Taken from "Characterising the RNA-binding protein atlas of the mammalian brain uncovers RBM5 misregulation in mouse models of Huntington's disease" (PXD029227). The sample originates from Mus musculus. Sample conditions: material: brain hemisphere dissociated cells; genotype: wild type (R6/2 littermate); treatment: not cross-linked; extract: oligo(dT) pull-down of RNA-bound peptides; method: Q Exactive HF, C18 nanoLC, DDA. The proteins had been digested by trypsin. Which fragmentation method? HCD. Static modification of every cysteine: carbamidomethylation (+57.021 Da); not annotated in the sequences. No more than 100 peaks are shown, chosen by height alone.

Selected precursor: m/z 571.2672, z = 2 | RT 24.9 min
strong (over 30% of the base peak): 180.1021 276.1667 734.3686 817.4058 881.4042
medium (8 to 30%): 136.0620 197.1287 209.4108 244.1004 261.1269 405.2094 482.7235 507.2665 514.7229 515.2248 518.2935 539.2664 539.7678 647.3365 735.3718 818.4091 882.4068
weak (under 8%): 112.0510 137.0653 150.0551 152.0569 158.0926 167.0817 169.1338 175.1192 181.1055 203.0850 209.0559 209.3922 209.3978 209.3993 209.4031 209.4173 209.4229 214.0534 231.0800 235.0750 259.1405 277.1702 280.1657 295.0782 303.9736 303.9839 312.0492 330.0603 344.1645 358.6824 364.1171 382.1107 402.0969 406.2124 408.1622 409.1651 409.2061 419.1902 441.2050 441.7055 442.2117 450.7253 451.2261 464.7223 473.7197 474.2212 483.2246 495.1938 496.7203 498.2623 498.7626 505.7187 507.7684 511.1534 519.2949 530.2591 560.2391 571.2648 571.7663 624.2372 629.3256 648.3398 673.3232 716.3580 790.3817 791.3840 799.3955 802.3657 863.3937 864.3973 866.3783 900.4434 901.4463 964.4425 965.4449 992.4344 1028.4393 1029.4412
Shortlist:
1. LM(+15.99)M(+15.99)SELETR - confident
Modifications: oxidation on M2 and oxidation on M3
Elemental formula: C45H80N12O18S2
Theoretical neutral mass: 1140.5155 Da
Precursor mass error: +3.8 ppm
Bond coverage: 8 of 8
Taxon: Mus musculus
Neutral mass: 1140.520 Da
Peak annotations: 158.0926 y1-NH3, 175.1192 y1, 197.1287 b2-CH4SO, 235.0750 internal M(+15.99)S, 259.1405 y2-NH3, 261.1269 b2, 276.1667 y2, 277.1702 y2 M+1, 295.0782 internal M(+15.99)M(+15.99), 344.1645 b3-CH4SO, 358.6824 y6-H2O^2, 364.1171 internal M(+15.99)SE, 382.1107 internal M(+15.99)M(+15.99)S, 405.2094 y3, 406.2124 y3 M+1, 408.1622 b3, 409.1651 b3 M+1, 409.2061 y7-CH4SO^2, 441.2050 y7^2, 441.7055 y7^2 M+1, 482.7235 y8-CH4SO^2, 483.2246 y8-CH4SO^2 M+1, 495.1938 b4, 505.7187 y8-H2O^2, 511.1534 internal M(+15.99)M(+15.99)SE, 514.7229 y8^2, 515.2248 y8^2 M+1, 518.2935 y4, 519.2949 y4 M+1, 539.2664 precursor-CH4SO^2, 539.7678 precursor-CH4SO^2 M+1, 560.2391 b5-CH4SO, 571.2648 precursor^2, 571.7663 precursor^2 M+1, 624.2372 b5, 629.3256 y5-H2O, 647.3365 y5, 648.3398 y5 M+1, 673.3232 b6-CH4SO, 716.3580 y6-H2O, 734.3686 y6, 735.3718 y6 M+1, 802.3657 b7-CH4SO, 817.4058 y7-CH4SO, 818.4091 y7-CH4SO M+1, 863.3937 y7-H2O, 864.3973 y7-H2O M+1, 881.4042 y7, 882.4068 y7 M+1, 964.4425 y8-CH4SO, 965.4449 y8-CH4SO M+1, 1028.4393 y8, 1029.4412 y8 M+1